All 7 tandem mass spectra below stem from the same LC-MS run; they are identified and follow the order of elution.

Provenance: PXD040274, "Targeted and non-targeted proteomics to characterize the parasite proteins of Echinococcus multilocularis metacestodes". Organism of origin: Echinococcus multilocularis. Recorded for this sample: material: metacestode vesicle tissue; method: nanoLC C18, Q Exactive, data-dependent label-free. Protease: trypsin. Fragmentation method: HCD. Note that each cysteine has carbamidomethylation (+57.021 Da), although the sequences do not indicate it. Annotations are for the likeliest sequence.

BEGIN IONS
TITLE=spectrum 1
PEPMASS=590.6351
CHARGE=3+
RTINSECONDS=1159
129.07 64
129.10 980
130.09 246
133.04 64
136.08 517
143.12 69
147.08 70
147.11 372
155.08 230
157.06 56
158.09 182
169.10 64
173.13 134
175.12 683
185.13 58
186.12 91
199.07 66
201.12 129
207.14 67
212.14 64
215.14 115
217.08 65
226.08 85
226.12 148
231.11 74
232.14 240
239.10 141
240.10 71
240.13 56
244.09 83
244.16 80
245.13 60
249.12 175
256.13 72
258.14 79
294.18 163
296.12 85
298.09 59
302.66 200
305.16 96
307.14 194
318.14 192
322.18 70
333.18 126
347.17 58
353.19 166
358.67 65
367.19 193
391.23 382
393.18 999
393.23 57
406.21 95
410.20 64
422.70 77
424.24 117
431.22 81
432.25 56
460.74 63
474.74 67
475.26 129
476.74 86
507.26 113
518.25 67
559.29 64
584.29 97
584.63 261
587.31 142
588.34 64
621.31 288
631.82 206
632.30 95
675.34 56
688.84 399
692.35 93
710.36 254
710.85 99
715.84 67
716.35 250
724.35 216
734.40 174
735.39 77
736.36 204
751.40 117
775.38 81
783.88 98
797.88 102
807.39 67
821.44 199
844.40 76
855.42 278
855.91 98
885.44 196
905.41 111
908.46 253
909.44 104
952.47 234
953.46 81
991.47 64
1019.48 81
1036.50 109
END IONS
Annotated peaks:
175.12  y1
322.18  y2
393.23  y3
507.26  y4
621.31  y5
734.40  y6
821.44  y7
908.46  y8
1036.50  y9
302.66  b4++
367.19  b5++
431.22  b6++
474.74  b7++
518.25  b8++
631.82  b10++
688.84  b11++
724.35  b12++
797.88  b13++
158.09  y1-NH3
305.16  y2-NH3
1019.48  y9-NH3
424.24  b3-NH3
587.31  b4-NH3
716.35  b5-NH3
358.67  b5-NH3++
844.40  b6-NH3
422.70  b6-NH3++
715.84  b12-NH3++
584.29  precursor-H2O+++
584.63  precursor-NH3+++
136.08  imm Y
Assignment: RRQYEQSSLNNAFR isolated at M+1 - 99%

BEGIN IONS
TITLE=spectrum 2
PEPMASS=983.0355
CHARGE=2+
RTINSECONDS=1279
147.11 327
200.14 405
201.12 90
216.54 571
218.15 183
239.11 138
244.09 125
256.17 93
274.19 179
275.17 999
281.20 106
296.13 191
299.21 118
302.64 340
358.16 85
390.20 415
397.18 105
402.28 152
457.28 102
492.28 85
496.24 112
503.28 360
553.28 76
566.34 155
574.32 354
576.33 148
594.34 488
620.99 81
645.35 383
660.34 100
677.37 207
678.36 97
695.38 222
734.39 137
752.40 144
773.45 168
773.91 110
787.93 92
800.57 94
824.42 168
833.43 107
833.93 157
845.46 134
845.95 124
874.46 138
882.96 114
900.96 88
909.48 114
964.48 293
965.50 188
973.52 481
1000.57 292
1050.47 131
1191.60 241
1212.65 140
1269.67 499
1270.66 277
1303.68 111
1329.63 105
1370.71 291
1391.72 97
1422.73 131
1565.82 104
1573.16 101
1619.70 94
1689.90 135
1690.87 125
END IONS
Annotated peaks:
147.11  y1
218.15  y2
275.17  y3
390.20  y4
503.28  y5
574.32  y6
645.35  y7
773.45  y8
1000.57  y10
1212.65  y12
1269.67  y13
1370.71  y14
833.43  y17++
882.96  y18++
200.14  b2
299.21  b3
457.28  b5
594.34  b6
695.38  b7
752.40  b8
964.48  b10
1191.60  b12
660.34  b13++
787.93  b16++
1689.90  b17
845.46  b17++
909.48  b19++
201.12  y2-NH3
492.28  y10-NH3++
773.91  y16-H2O++
824.42  y17-H2O++
874.46  y18-NH3++
281.20  b3-H2O
576.33  b6-H2O
677.37  b7-H2O
678.36  b7-NH3
734.39  b8-H2O
900.96  b19-NH3++
566.34  a6
973.52  precursor-H2O++
239.11  int HT
244.09  int DGA
296.13  int TGH
397.18  int TGHT
833.93  y17++ M+1
Assignment: AKVTGHTGPDNLKAALDGAK isolated at M+1 - 99%

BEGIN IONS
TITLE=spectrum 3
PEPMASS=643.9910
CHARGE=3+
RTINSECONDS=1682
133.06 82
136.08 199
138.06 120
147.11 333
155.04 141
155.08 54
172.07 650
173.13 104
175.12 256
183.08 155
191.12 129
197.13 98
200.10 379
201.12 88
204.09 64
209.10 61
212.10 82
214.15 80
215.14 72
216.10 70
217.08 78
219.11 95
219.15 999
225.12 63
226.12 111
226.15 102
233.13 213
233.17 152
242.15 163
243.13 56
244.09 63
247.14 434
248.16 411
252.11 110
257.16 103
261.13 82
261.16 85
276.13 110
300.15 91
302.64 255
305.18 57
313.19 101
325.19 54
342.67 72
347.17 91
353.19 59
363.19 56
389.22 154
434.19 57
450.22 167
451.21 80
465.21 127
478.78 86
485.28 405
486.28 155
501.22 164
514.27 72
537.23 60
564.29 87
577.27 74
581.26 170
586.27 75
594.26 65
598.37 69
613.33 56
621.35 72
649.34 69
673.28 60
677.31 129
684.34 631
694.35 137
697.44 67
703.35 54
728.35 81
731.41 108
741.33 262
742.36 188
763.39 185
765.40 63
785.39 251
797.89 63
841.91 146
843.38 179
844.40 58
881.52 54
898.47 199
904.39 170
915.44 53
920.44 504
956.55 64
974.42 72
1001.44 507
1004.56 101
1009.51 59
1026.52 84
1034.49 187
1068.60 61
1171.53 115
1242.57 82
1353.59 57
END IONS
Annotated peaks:
147.11  y1
248.16  y2
363.19  y3
450.22  y4
581.26  y5
694.35  y6
920.44  y8
1034.49  y9
1171.53  y10
586.27  y10++
1242.57  y11
742.36  y13++
841.91  y15++
915.44  y16++
247.14  b2
1009.51  b9
677.31  y6-NH3
577.27  y10-H2O++
1353.59  y12-NH3
797.89  y14-NH3++
219.15  a2
313.19  int AQI
347.17  int FAQ
673.28  int PELMSD
Assignment: VFAQIQAHNPELMSDTK isolated at M+1 - 99%

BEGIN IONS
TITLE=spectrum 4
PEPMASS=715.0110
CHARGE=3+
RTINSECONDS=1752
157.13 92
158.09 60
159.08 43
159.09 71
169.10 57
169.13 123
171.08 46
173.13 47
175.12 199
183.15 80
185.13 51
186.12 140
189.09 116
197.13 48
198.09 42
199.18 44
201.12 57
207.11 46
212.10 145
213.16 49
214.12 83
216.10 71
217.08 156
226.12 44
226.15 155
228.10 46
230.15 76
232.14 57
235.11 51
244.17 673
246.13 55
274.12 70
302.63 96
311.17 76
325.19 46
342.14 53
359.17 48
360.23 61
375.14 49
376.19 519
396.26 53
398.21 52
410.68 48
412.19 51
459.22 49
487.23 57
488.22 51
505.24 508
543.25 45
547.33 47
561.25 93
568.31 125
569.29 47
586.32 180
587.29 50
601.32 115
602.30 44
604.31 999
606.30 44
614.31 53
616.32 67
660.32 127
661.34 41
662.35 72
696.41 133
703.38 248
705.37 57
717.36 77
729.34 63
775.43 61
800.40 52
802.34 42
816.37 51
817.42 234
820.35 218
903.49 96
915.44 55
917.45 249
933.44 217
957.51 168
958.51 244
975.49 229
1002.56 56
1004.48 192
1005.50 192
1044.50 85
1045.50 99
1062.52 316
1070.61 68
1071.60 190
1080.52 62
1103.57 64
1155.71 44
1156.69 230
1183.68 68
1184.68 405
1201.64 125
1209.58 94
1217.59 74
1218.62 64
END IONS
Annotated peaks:
175.12  y1
232.14  y2
376.19  y4
505.24  y5
604.31  y6
703.38  y7
817.42  y8
975.49  y10
1062.52  y11
1209.58  y12
217.08  b2
561.25  b5
660.32  b6
820.35  b7
410.68  b7++
933.44  b8
158.09  y1-NH3
359.17  y4-NH3
487.23  y5-H2O
800.40  y8-NH3
1044.50  y11-H2O
1045.50  y11-NH3
802.34  b7-H2O
189.09  a2
159.08  int GT
186.12  int NV-CO
198.09  int TN-H2O
207.11  int FS-CO
214.12  int NV
216.10  int TN
230.15  int TK
235.11  int FS
246.13  int CL-CO
274.12  int CL
375.14  int DVC
488.22  int DVCL
Assignment: SETKDVCLFSGTNVVEGSGR isolated at M+1 - 99%

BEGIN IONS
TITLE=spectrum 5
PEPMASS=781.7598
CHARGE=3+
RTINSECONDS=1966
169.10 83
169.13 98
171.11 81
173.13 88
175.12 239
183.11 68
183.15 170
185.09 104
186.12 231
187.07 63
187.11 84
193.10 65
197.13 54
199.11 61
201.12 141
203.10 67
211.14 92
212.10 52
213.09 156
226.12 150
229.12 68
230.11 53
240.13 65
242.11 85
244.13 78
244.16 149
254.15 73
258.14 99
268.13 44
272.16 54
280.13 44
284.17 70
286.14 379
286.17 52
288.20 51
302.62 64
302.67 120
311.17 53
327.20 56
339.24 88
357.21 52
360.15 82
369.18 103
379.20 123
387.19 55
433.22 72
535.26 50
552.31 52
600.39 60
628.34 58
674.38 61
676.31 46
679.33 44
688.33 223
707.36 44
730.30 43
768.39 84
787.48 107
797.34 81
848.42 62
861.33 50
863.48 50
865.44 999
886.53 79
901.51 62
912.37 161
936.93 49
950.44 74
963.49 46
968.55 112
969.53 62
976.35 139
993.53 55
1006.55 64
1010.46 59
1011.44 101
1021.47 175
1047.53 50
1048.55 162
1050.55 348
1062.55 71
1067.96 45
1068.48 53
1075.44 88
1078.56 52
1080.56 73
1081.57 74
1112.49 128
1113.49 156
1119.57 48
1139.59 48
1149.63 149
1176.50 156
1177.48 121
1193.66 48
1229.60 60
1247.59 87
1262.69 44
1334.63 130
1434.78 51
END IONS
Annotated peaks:
175.12  y1
552.31  y4
768.39  y6
865.44  y7
433.22  y7++
993.53  y8
1050.55  y9
1149.63  y10
1262.69  y11
1434.78  y13
863.48  y15++
968.55  y17++
187.11  b2
244.13  b3
1080.56  b10
1193.66  b11
848.42  y7-NH3
169.10  b2-H2O
226.12  b3-H2O
1062.55  b10-H2O
286.17  int TAL
339.24  int PLK
674.38  int PLKYTA
1081.57  b10 M+1
Assignment: VSGYPLKYTALVGKPSEITYR isolated at M+1 - 90%

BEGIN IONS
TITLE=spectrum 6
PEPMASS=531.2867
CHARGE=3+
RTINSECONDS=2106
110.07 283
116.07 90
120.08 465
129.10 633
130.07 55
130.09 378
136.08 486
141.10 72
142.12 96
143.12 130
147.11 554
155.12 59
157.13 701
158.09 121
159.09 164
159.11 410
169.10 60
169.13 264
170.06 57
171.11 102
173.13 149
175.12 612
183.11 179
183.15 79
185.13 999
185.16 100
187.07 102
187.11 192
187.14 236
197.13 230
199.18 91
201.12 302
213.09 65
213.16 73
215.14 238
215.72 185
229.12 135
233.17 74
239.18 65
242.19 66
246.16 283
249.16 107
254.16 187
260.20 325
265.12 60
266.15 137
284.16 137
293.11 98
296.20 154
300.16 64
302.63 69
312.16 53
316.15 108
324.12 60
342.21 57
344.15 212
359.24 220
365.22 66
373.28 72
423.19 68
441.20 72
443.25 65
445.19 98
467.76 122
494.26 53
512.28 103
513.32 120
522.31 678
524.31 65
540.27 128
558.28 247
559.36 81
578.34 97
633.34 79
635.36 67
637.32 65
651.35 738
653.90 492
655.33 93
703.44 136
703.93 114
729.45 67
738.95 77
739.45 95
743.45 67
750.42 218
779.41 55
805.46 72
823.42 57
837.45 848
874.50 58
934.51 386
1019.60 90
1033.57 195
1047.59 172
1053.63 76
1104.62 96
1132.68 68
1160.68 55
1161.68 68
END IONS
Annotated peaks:
175.12  y1
246.16  y2
359.24  y3
522.31  y4
651.35  y5
750.42  y6
837.45  y7
1033.57  y9
215.14  b2
443.25  b4
558.28  b5
655.33  b6
158.09  y1-NH3
342.21  y3-NH3
633.34  y5-H2O
197.13  b2-H2O
296.20  b3-H2O
540.27  b5-H2O
637.32  b6-H2O
823.42  b8-H2O
187.14  a2
266.15  int PVS-H2O
284.16  int PVS
312.16  int DPV
316.15  int SVE
344.15  int VED
441.20  int VEDP
512.28  int PVSVE
136.08  imm Y
Assignment: LTVEDPVSVEYIAR isolated at M+1 - 99%

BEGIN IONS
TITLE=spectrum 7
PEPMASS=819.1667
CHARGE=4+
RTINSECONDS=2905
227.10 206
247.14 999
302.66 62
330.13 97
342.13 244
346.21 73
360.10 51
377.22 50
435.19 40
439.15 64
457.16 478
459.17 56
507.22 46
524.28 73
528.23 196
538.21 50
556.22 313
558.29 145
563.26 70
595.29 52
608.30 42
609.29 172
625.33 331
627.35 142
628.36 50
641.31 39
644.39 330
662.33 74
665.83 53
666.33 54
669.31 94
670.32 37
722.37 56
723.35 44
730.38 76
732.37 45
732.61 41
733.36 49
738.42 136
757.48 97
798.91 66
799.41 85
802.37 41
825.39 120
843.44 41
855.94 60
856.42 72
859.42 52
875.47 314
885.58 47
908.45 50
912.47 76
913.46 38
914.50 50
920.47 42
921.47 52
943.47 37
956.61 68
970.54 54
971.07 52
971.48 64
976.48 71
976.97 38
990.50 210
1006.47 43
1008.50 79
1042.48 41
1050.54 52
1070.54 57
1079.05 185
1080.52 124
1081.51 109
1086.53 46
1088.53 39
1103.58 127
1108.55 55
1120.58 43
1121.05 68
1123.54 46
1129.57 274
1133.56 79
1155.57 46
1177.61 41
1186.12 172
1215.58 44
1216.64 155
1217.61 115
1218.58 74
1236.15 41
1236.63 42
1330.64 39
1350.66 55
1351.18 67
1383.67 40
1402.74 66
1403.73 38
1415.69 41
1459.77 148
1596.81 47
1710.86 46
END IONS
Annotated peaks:
377.22  y3
524.28  y4
625.33  y5
738.42  y6
875.47  y7
990.50  y8
1103.58  y9
1402.74  y11
1459.77  y12
730.38  y12++
1596.81  y13
798.91  y13++
1710.86  y14
855.94  y14++
912.47  y15++
1050.54  y17++
1079.05  y18++
1129.57  y19++
1186.12  y20++
1350.66  y23++
732.37  y25++++
247.14  b2
346.21  b3
802.37  b7
608.30  y5-NH3
1070.54  y18-NH3++
1120.58  y19-H2O++
1121.05  y19-NH3++
1177.61  y20-NH3++
330.13  int DDV
342.13  int PED
360.10  int EDD
435.19  int TGFE
457.16  int PEDD
556.22  int PEDDV
669.31  int PEDDVI
732.61  y25++++ M+1
799.41  y13++ M+1
Assignment: VFVPEDDVITGFEINHGWLIDHITFTTR isolated at M+2 - 99%